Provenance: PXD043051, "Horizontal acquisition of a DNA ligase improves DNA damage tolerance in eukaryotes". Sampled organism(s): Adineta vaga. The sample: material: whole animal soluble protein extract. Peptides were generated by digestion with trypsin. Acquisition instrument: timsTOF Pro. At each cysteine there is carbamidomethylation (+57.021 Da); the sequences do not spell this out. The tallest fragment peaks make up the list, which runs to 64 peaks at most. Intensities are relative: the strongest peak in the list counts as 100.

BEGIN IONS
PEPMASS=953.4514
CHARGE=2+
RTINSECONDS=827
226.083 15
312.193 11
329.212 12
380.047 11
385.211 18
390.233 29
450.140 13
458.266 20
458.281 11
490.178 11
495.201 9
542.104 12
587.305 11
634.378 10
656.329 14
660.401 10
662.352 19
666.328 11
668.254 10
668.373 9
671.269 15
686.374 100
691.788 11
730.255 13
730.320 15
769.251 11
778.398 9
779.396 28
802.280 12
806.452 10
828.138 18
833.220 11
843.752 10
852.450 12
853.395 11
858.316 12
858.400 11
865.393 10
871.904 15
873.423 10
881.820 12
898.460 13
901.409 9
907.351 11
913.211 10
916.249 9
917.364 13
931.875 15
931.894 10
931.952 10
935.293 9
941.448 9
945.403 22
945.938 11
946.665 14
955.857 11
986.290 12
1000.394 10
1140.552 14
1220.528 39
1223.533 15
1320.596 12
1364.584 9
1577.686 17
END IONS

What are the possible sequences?
TVKEEVPDDDATTDDKK
Confidence in the match: 0.99

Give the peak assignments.
312.19 [b3-NH3]; 390.23 [y3]; 458.27 [b4]; 587.31 [b5]; 668.37 [b6-H2O]; 686.37 [b6]; 778.40 [y7]; 853.40 [y15^2]; 898.46 [b8]; 1220.53 [y11]; 1577.69 [y14]

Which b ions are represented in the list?
b4, b5, b6 and b8.